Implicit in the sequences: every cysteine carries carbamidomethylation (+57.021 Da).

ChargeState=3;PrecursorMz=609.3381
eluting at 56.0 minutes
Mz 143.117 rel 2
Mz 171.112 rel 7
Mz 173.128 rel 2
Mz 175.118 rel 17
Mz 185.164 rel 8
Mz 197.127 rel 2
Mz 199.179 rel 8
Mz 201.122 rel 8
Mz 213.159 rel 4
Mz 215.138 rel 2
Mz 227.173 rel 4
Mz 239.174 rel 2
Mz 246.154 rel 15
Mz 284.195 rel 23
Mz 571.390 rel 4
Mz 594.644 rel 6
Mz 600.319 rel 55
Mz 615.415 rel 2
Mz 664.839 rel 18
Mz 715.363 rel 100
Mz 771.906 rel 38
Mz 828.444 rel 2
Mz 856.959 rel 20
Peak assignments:
175.12,y1
246.15,y2
600.32,y10(2+)
664.84,y11(2+)
715.36,y12(2+)
771.91,y13(2+)
828.44,y14(2+)
856.96,y15(2+)
171.11,b2
284.20,b3
143.12,a2
197.13,int. LT-18
199.18,int. LL-28
215.14,int. LT
227.17,int. LL
Matches:
1. LGLLTEPIEQ(deam)VRTEAR	90%
Modifications: deamidation on Q10
Molecular formula: C79H136N22O27
Theoretical neutral mass: 1824.9945 Da
Mass error: -1.1 ppm
Backbone bonds with an ion: 8 of 15
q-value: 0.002
Measured neutral mass: 1824.992 Da
Stretches of unproven order: P7-E14

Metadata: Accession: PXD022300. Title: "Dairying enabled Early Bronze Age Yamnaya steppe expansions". Sample conditions: organism: Homo sapiens; material: dental calculus (ancient). The proteins were cleaved with trypsin. Measurements were performed with Q Exactive HF as the instrument.